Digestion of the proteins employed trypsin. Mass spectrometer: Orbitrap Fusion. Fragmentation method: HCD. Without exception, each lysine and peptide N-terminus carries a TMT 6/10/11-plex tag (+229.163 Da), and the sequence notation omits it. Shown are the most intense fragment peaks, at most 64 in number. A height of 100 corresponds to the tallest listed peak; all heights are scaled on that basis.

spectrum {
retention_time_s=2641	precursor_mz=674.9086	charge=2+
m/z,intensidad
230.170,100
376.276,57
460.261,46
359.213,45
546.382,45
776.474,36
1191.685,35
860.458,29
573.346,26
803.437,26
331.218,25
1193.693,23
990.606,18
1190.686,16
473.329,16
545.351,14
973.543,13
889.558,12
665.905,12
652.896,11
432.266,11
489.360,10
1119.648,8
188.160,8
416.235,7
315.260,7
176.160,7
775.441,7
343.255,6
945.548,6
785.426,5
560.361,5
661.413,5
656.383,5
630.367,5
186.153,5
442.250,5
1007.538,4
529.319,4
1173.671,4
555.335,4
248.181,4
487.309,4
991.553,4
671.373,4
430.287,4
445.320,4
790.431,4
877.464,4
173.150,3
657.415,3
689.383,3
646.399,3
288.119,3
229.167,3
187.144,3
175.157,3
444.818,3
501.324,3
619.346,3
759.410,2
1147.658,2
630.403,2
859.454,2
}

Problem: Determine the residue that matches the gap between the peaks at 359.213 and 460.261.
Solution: Gap: 101.048 | Match: threonine (T) | Residue mass: 101.048

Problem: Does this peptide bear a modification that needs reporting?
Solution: No reportable modification.

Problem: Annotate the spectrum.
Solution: y1 (376.276) | y2 (489.360) | y3 (546.382) | y5 (776.474) | y6 (889.558) | y7 (990.606) | b1 (359.213) | b2 (460.261) | b3 (573.346) | b5 (803.437) | b6 (860.458) | b7 (973.543) | y4-H2O (657.415) | b2-H2O (442.250) | b3-H2O (555.335) | b4-H2O (656.383) | b5-H2O (785.426) | a1 (331.218) | a2 (432.266) | a3 (545.351) | a5 (775.441) | a7 (945.548) | parent-H2O^2 (665.905) | int. TEG (288.119) | tag ion (230.170)

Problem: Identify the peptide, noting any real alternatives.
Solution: ETITEGIK, 99%

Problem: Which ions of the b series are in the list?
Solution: b1, b2, b3, b5, b6 and b7.

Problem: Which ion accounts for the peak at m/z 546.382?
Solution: That's y3 at m/z 546.382, in other words the last 3 residues (GIK), charge 1+.

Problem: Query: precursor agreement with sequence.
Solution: Error +0.8 ppm vs. calculated m/z 674.9080.